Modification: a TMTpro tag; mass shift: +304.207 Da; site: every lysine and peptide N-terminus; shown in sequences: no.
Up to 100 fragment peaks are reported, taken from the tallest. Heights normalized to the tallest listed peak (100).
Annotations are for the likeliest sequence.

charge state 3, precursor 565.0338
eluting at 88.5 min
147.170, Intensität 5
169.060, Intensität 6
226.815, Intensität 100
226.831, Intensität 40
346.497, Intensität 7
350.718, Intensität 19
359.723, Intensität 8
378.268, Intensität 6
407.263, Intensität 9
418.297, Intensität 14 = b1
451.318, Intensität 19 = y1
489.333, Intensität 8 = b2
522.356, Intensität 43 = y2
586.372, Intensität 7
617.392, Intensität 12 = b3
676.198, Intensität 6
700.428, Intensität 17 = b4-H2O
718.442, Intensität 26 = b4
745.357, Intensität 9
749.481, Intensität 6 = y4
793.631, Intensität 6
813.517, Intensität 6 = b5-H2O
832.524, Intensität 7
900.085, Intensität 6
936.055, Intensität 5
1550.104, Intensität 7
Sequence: IAQTLLNLAK
Certainty: 0.99
Mods: only the fixed ones | Monoisotopic mass: 1692.0795 Da | Explained intensity: 37% | Cleavages seen: 7 of 9 | Order not shown by the fragments: N7-L8

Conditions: Enzyme: trypsin. The instrument was Orbitrap Fusion Lumos.